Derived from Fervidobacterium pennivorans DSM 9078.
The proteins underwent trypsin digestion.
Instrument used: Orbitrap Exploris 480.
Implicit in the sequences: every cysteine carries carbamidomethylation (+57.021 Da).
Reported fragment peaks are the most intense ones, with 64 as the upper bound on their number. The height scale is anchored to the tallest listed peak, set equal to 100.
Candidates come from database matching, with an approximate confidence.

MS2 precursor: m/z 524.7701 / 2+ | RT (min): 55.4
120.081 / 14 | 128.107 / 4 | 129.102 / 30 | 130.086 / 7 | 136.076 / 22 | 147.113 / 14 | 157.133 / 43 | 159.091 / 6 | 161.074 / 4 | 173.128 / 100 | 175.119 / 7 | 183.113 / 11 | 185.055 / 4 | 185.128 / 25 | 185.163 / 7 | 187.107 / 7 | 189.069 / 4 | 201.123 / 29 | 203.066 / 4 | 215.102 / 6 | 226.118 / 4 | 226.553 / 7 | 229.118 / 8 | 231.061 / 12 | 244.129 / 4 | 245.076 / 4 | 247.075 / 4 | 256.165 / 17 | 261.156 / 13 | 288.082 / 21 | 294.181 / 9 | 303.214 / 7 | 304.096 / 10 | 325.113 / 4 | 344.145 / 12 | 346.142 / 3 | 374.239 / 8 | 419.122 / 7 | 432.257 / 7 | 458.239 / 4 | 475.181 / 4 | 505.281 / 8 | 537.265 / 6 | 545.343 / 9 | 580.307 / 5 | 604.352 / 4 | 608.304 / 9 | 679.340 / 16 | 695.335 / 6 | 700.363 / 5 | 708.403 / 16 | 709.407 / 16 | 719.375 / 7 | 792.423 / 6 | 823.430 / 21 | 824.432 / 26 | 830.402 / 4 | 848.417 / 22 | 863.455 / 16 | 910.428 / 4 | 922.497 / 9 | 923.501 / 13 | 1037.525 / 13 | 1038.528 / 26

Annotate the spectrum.
147.113: y1
261.156: y2
374.239: y3
505.281: y4
604.352: y5
719.375: y6
848.417: y7
201.123: b2
129.102: y1-H2O
130.086: y1-NH3
244.129: y2-NH3
830.402: y7-H2O
183.113: b2-H2O
173.128: a2
344.145: internal-EDV
346.142: internal-DVM
458.239: internal-VMLN

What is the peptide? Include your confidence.
SIEDVMLNK, probability 99%

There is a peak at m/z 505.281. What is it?
m/z 505.281 is identified as y4, representing the last 4 residues (MLNK), charge 1+.

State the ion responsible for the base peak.
The identity of the m/z 173.128 peak is a2: the first 2 residues (SI), charge 1+, minus CO.